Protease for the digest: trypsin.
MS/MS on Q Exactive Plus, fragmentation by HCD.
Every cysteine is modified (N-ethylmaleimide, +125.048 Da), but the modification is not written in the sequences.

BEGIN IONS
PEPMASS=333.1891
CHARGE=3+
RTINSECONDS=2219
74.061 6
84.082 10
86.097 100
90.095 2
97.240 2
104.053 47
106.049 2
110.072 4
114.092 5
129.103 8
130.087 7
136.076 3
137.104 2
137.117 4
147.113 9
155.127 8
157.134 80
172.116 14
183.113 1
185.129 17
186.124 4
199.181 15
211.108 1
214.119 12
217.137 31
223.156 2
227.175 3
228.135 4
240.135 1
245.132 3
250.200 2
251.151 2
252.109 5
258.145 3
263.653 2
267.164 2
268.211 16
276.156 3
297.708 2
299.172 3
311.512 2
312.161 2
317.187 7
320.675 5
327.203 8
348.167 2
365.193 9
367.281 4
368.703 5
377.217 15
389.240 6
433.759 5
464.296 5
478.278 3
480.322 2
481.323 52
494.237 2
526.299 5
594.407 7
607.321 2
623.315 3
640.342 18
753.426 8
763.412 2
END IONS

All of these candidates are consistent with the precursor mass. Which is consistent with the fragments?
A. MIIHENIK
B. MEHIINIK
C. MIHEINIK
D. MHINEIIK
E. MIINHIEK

Candidate E: MIINHIEK. Matched b and y ions: 8 for A, 3 for B, 6 for C, 3 for D and 12 for E.

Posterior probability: 0.99
Peak assignments:
147.113,y1
74.061,y1++
276.156,y2
389.240,y3
526.299,y4
263.653,y4++
640.342,y5
320.675,y5++
214.119,y5+++
753.426,y6
377.217,y6++
433.759,y7++
245.132,b2
129.103,y1-H2O
130.087,y1-NH3
258.145,y2-H2O
623.315,y5-NH3
312.161,y5-NH3++
368.703,y6-NH3++
217.137,a2
199.181,int II-CO
223.156,int HI-CO
227.175,int II
228.135,int IN
251.151,int HI
252.109,int NH
365.193,int INH
478.278,int IINH
494.237,int NHIE
84.082,immonium K-NH3
86.097,immonium L/I
104.053,immonium M
110.072,immonium H